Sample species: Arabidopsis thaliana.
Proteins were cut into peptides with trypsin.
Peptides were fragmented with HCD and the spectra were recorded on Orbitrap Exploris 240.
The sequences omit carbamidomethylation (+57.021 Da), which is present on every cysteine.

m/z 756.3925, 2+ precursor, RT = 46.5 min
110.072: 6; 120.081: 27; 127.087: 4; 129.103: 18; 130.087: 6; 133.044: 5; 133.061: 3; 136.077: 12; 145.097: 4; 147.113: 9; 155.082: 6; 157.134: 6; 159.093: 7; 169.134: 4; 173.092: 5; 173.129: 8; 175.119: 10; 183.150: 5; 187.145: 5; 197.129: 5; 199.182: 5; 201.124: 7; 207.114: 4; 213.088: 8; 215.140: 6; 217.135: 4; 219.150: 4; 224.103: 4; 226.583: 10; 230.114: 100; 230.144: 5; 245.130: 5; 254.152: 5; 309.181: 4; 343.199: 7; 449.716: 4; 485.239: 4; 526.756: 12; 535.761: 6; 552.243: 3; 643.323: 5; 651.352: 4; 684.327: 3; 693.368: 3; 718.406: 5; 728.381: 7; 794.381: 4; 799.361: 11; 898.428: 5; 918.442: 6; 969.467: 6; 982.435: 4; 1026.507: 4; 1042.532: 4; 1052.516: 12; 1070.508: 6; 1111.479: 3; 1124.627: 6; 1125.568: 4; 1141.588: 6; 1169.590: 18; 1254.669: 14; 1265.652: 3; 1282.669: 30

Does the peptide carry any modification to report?
No, nothing to report.

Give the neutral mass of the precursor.
Taking the proton mass 1.00728 off the m/z and then multiplying by 2 gives 1510.770 Da.

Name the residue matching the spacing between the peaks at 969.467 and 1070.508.
Difference 101.041, in line with threonine (T) (residue mass 101.048).

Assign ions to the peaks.
133.06,y1
145.10,internal-AT-CO
155.08,internal-AT-H2O
173.09,internal-AT
173.13,internal-VT-CO
201.12,internal-VT
213.09,y2-NH3
230.11,y2
343.20,y3
449.72,b8++
485.24,b9++
526.76,b10-H2O++
535.76,b10++
684.33,b6
799.36,b7
898.43,b8
969.47,b9
1052.52,b10-H2O
1070.51,b10
1141.59,y11
1169.59,b11
1254.67,a12
1265.65,b12-NH3
1282.67,b12

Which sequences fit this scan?
DRVTPDDVATVIPN
Match probability: 99%

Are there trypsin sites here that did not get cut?
1 altogether: after R2.

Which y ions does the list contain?
y1, y2, y3 and y11.